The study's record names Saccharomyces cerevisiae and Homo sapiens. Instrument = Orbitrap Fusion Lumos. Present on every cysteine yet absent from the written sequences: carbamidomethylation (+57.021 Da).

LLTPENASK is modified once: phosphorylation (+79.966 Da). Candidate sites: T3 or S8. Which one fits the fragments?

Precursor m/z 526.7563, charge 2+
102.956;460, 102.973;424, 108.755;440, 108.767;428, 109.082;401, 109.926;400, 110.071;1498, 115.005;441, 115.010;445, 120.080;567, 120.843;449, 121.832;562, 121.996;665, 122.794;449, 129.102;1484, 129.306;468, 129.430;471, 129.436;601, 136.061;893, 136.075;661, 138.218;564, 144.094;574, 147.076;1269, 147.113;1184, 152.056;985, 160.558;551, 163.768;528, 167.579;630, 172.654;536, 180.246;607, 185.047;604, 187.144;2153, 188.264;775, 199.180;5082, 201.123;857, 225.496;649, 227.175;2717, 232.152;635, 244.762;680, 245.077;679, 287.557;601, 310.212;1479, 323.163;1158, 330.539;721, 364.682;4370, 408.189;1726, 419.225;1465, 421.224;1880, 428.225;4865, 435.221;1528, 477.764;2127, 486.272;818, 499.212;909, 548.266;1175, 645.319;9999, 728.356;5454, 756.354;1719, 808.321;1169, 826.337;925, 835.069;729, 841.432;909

T3 accounts for b3+ at 408.189, y4+ at 419.225 and y6+ at 645.319, which S8 cannot do. Answer: T3 (LLT(+79.97)PENASK).

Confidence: high
Annotation: 129.102 [y1-H2O+] | 147.113 [y1+] | 199.180 [a2+] | 227.175 [b2+] | 310.212 [b3-H3PO4+] | 323.163 [y6++] | 364.682 [y7-H3PO4++] | 408.189 [b3+] | 419.225 [y4+] | 421.224 [y8-H3PO4++] | 477.764 [precursor-H3PO4++] | 499.212 [internal PENAS] | 548.266 [y5+] | 645.319 [y6+] | 728.356 [y7-H3PO4+] | 808.321 [y7-H2O+] | 826.337 [y7+] | 841.432 [y8-H3PO4+]